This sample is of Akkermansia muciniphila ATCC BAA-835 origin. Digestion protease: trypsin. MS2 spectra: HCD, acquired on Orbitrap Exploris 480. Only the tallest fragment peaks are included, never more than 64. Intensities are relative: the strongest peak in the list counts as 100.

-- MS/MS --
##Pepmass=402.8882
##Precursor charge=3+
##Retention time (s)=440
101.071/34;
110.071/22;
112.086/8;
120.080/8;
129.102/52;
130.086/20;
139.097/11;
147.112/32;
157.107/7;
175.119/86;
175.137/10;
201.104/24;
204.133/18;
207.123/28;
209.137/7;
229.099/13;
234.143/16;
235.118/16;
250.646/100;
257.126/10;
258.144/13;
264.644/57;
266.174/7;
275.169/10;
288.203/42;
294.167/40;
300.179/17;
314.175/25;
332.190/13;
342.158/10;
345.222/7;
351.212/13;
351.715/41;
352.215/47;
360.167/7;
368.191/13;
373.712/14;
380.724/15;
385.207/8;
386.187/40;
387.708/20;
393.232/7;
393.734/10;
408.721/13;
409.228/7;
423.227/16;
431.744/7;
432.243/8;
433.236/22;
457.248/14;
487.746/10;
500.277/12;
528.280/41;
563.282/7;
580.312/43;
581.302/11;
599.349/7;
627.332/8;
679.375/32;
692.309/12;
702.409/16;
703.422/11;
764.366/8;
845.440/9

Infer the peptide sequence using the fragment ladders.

The precursor ion at m/z 402.8882 carries charge 3+, so its neutral mass is 1205.643 Da.

y ladder from the C-terminus, baseline water + proton = 19.018:
y1 147.112: +128.094 = K
y2 234.143: +87.031 = S
y4 433.236: +199.093 = a gap consistent with A + Q
y5 580.312: +147.076 = F
y6 679.375: +99.063 = V
Gap from the last y ion to MH+: 527.28 = a stretch of undetermined residues

The b series is read from the N-terminus and starts from a proton (1.007):
b2 294.167: +293.160 = a gap consistent with H + R
b4 528.280: +234.113 = a gap consistent with A + Y, or F + S, or H + P
b? 845.440: +317.160 = a stretch of undetermined residues
Remaining mass between the last b ion and MH+ - H2O: 343.20 = a stretch of undetermined residues

Across the two ladders, b 845.440 to the complement of y 433.236: 71.02 = A
Across the two ladders, b 845.440 to the complement of y 234.143: 128.07 = Q

Sequence with mass gaps: (293.160 Da)(234.113 Da)VFAQSK.

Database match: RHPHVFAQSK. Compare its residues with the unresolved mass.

293.160 = RH (calculated 293.160)
234.113 = PH (calculated 234.112)
Calculated mass 1205.642 Da; observed 1205.643 Da.

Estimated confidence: 99%
Assignments: 101.07 = immonium Q, 110.07 = immonium H, 112.09 = immonium R-NH3, 120.08 = immonium F, 129.10 = y1-H2O, 130.09 = y1-NH3, 147.11 = y1, 234.14 = y2, 264.64 = b4^2+, 266.17 = a2, 294.17 = b2, 314.18 = b5^2+, 387.71 = b6^2+, 408.72 = y7^2+, 423.23 = b7^2+, 433.24 = y4, 457.25 = y8^2+, 528.28 = b4, 563.28 = y5-NH3, 580.31 = y5, 679.38 = y6, 845.44 = b7